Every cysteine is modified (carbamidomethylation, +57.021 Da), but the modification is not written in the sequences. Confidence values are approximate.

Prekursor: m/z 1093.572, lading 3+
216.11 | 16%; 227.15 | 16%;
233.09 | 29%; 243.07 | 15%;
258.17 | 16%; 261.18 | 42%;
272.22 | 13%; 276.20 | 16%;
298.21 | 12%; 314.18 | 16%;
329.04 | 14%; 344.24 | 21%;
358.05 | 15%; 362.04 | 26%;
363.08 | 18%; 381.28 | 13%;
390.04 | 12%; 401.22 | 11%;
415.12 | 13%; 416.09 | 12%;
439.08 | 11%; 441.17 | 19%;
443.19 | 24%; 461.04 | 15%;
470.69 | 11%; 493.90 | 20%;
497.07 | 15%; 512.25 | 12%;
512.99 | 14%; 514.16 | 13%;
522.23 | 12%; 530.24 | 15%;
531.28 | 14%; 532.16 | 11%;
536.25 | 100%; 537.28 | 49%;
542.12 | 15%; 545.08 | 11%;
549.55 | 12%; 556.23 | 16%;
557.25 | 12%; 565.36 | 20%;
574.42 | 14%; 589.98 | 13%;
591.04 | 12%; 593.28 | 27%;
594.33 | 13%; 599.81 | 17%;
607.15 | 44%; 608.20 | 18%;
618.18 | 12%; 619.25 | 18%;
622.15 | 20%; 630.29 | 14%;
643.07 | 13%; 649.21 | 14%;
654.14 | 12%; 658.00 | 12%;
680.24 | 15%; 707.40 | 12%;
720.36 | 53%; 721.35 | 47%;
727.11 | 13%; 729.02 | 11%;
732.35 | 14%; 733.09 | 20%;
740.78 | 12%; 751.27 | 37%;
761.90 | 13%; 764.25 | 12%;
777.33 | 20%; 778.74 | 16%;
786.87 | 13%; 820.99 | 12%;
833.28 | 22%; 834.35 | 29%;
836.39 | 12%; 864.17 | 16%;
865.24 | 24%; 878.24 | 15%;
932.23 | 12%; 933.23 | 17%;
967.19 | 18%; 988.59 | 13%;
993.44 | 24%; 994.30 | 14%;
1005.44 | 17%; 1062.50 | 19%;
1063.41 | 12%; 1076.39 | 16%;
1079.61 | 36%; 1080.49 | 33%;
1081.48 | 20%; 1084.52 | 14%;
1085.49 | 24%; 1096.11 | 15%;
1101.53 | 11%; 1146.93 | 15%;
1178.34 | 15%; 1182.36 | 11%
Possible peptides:
1. IEHNVSALESYIQSPAPYTVFVLLAPYEK [very strong, 99%]
Formula: C154H232N34O45 | Monoisotopic mass: 3277.6911 Da | Explained intensity: 24% | Bond coverage: 11 of 28 | Organism: Bacillus subtilis | Precursor neutral mass: 3277.694 Da | Residues whose order the peaks leave open: I1-E2, H3-V5, L8-E9, S10-V20, F21-L23, E28-K29
Fragment annotation:
276.20: y2+
439.08: y3+
536.25: y4+
607.15: y5+
720.36: y6+
1079.61: y9+
243.07: b2+
593.28: b5+
680.24: b6+
751.27: b7+
993.44: b9+
1062.50: b10-H2O+ or y9-NH3+
594.33: b5+ 13C
608.20: y5+ 13C
994.30: b9+ 13C

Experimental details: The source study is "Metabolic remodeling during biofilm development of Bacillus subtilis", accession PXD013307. The biological source of the sample is Bacillus subtilis subsp. subtilis NCIB 3610 = ATCC 6051 = DSM 10. Conditions of this sample: strain: NCIB 3610; material: pellicle biofilm cells; time: 32 h. The protease used was trypsin. The fragments were produced by HCD. Fragments were measured at unit resolution, so match them within 0.5 m/z.